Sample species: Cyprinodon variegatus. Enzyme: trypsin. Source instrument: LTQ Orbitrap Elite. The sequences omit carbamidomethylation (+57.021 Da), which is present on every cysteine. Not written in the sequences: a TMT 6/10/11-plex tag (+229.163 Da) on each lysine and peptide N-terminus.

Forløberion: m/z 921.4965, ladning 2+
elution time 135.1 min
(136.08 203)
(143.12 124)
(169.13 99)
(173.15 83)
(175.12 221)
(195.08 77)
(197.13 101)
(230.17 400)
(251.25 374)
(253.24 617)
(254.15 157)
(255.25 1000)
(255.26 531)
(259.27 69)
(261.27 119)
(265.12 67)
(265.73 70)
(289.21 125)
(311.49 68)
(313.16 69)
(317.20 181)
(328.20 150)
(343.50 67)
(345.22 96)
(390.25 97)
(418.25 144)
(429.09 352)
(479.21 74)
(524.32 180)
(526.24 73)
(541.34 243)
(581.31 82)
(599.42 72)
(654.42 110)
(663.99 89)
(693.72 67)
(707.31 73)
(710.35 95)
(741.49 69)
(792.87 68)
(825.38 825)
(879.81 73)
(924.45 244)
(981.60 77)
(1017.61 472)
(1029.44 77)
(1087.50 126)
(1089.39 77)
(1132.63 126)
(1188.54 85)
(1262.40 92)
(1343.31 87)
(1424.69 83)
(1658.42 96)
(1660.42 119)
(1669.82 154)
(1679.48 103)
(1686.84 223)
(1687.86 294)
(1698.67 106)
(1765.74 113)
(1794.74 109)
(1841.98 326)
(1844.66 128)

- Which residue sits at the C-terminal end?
  R = arginine.

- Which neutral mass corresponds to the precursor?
  1840.978 Da. Working: subtract the proton mass 1.00728 from the m/z, then multiply by 2.

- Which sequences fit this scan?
  STYEDVYTLPVGIR, 99%

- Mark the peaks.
  175.12	y1
345.22	y3
541.34	y5
654.42	y6
1017.61	y9
1132.63	y10
317.20	b1
418.25	b2
581.31	b3
710.35	b4
825.38	b5
924.45	b6
1087.50	b7
1188.54	b8
328.20	y3-17
524.32	y5-17
289.21	a1
390.25	a2
1841.98	prec
254.15	internal PVG
479.21	internal DVYT
136.08	imm. Y
230.17	tag ion

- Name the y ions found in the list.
  y1, y3, y5, y6, y9 and y10.

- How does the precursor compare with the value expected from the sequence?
  The calculated m/z equals 921.4960; accordingly, the error equals +0.6 ppm.

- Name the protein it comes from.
  Beta-glucuronidase (A0A3Q2D076), residues 307 to 320.